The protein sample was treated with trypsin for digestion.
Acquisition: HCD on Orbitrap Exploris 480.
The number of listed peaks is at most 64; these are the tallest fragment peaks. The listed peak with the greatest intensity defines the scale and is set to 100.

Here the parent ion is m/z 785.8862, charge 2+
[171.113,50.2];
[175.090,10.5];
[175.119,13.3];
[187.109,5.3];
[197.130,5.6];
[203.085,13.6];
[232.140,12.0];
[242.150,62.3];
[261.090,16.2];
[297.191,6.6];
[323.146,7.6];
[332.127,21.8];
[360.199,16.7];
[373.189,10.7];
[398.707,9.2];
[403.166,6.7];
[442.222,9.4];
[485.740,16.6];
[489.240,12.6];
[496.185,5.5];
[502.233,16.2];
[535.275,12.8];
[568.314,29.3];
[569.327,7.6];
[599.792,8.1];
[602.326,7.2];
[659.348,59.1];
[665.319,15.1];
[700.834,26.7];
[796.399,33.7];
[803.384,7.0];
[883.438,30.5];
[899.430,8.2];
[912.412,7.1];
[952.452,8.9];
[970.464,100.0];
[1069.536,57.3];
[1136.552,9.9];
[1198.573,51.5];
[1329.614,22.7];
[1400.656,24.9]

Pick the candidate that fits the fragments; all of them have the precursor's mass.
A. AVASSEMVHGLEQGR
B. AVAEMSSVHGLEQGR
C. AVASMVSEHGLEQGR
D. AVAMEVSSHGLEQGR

D, sequence AVAMEVSSHGLEQGR.

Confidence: 0.99
Peak annotations: {"b2": 171.113, "int. AM-CO": 175.090, "y1": 175.119, "int. VS": 187.109, "int. AM": 203.085, "y2": 232.140, "b3": 242.150, "int. ME": 261.090, "int. AME": 332.127, "y3": 360.199, "b4": 373.189, "y7++": 398.707, "y8++": 442.222, "y9++": 485.740, "y4": 489.240, "b5": 502.233, "y10++": 535.275, "y11++": 599.792, "y5": 602.326, "y6": 659.348, "y12++": 665.319, "y13++": 700.834, "y7": 796.399, "y8": 883.438, "b9": 912.412, "y9-H2O": 952.452, "y9": 970.464, "y10": 1069.536, "y11": 1198.573, "y12": 1329.614, "y13": 1400.656}